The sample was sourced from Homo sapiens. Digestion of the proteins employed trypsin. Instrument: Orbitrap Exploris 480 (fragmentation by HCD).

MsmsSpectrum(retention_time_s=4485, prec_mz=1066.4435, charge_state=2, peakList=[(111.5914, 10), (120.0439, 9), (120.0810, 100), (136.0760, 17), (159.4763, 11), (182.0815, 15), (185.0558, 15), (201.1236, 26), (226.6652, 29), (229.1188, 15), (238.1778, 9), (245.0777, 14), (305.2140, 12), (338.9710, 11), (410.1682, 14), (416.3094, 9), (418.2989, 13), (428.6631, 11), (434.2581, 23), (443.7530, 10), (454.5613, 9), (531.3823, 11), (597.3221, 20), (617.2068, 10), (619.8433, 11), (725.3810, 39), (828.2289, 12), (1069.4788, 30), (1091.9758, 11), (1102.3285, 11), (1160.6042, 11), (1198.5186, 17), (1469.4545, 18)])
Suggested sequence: [TMTpro]-EYQGGDDEFFDLDDY, very likely
PTMs: a TMTpro tag on the N-terminus | Theoretical neutral mass: 2130.8867 Da | Mass error: -6.7 ppm | Intensity explained: 56% | Backbone bonds with an ion: 6 of 14 | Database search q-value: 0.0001 | Protein match: Eukaryotic peptide chain release factor subunit 1 (ETF1, P62495) | Neutral mass: 2130.872 Da | Peptide ends: one end was not made by the enzyme | Residues whose order the peaks leave open: G4-D7, F9-D14
Marked peaks: 182.08 y_1; 434.26 b_1; 597.32 b_2; 725.38 b_3; 1069.48 b_7; 1198.52 b_8; 201.12 int DL-CO; 229.12 int DL; 245.08 int DE; 120.08 Imm-F; 136.08 Imm-Y; 305.21 cleaved tag